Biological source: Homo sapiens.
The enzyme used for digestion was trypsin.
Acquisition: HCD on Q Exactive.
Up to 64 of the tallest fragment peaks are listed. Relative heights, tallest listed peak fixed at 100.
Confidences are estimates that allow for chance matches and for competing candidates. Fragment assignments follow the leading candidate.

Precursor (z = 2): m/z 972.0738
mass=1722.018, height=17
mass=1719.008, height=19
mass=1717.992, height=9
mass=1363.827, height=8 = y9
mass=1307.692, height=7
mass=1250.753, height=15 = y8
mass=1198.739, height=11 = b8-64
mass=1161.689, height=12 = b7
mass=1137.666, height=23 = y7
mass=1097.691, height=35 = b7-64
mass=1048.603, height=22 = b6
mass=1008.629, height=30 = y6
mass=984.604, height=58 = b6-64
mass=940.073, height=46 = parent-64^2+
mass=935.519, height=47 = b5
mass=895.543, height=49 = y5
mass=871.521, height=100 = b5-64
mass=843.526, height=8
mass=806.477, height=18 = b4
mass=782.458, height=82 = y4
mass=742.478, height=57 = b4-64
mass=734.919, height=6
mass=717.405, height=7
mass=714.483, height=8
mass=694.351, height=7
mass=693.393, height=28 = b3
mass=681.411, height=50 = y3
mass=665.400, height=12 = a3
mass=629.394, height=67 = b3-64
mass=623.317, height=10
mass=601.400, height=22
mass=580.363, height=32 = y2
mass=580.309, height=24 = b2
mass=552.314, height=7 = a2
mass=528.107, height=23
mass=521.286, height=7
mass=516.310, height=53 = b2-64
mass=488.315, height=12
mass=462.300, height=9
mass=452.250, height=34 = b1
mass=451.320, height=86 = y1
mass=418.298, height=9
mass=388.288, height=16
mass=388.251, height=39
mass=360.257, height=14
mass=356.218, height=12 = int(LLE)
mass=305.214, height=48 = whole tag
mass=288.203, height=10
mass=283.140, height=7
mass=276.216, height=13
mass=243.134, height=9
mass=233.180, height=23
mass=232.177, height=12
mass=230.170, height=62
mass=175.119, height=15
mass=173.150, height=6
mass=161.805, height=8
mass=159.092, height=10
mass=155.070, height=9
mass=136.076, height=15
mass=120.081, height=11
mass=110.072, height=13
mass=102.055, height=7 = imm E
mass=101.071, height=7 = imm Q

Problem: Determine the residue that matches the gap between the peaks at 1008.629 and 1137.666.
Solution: Spacing 129.037 -> glutamate (E), residue mass 129.043.

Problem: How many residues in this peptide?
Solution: 11 residues.

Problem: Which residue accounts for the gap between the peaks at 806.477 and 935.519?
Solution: A difference of 129.042 is observed; it matches glutamate (E), residue mass 129.043.

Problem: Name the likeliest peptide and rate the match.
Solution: {"[TMTpro]-M[Oxidation]QLLEIITTEK[TMTpro]": "99%"}

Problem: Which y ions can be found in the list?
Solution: y1, y2, y3, y4, y5, y6, y7, y8 and y9.